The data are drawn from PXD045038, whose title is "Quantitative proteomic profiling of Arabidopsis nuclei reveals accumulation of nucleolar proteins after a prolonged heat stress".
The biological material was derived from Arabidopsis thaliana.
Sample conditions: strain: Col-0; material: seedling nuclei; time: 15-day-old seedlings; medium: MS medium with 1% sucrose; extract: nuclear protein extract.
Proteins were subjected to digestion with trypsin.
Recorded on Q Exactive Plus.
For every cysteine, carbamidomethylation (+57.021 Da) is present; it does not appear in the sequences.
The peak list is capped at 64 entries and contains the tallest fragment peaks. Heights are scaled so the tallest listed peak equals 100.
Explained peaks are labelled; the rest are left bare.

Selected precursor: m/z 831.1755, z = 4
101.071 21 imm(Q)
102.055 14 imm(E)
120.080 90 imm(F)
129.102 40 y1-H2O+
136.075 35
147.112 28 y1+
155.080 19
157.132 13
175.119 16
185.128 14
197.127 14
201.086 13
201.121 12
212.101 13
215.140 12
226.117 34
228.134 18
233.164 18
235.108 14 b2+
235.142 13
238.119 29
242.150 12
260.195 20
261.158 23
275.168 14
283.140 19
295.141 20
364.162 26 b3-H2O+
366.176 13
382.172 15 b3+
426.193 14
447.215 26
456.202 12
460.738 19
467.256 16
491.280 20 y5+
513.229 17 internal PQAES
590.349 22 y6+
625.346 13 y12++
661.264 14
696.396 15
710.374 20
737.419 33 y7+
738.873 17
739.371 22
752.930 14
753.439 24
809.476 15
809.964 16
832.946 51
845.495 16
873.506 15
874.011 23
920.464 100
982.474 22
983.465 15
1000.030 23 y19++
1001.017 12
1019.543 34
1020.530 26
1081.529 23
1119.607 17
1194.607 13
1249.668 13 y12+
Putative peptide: FSFLSPQAESQTPARPQAEPSTNLFVSGLSK - 90%
Mods: none; Molecular formula: C148H229N39O48; Precursor error: +1.6 ppm; Share of listed intensity explained: 28%; Backbone bonds with an ion: 8 of 30; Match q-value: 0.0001; Organism: Arabidopsis thaliana; Measured neutral mass: 3320.673 Da; Order not fixed by the main ion series: F1-S2, L4-T12, P13-E19, P20-L24, S27-S30